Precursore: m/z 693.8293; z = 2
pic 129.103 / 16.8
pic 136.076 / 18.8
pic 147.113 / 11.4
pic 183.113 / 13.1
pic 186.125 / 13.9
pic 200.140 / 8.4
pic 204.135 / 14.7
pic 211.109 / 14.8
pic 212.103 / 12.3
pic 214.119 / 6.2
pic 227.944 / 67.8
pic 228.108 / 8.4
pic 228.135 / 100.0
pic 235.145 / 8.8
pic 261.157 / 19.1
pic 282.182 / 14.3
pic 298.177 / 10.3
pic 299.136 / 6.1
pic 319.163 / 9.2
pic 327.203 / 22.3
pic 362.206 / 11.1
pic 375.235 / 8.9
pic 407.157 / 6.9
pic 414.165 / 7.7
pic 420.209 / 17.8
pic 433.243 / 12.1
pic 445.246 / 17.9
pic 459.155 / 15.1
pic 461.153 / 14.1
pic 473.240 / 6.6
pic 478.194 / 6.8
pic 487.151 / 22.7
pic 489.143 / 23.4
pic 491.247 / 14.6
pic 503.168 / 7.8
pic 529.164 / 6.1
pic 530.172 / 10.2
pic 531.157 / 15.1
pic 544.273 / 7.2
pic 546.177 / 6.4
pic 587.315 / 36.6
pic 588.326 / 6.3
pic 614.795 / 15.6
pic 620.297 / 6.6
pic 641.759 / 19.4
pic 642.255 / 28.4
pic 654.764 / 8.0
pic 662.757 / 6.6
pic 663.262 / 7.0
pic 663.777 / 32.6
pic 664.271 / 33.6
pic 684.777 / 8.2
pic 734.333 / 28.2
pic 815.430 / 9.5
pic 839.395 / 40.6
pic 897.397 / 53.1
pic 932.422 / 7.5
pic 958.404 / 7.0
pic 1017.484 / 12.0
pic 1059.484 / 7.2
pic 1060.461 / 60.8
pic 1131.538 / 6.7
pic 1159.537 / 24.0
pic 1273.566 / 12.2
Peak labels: [(228.14, "a3"), (299.14, "SPN internal"), (375.24, "y3"), (414.17, "PNSD internal"), (473.24, "y4-NH3"), (587.32, "y5"), (614.80, "y11 2+"), (815.43, "y7"), (897.40, "b9"), (1017.48, "y9"), (1131.54, "y10")]
Sequence: ASPNSDLDPDLSR
Conf.: 0.99
Close rivals: none
Formula: C56H91N17O24 | Calculated monoisotopic mass: 1385.6423 Da | Explained intensity: 24% | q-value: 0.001 | Protein: 2-(3-amino-3-carboxypropyl)histidine synthase subunit 2 (Dph2, G5AQF1) | Precursor neutral mass: 1385.644 Da | Order not fixed by the main ion series: A1-S2, S5-D6, L7-D8, L11-R13

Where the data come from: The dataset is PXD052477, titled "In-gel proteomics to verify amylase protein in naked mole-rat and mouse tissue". The study's record names Mus musculus and Heterocephalus glaber. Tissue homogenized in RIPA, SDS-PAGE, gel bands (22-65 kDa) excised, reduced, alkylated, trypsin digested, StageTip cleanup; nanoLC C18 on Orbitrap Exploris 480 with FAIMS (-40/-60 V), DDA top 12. Conditions of this sample: extract: in-gel tryptic digest. The protease here was trypsin. The measurements used Orbitrap Exploris 480 as the mass spectrometer and HCD for fragmentation.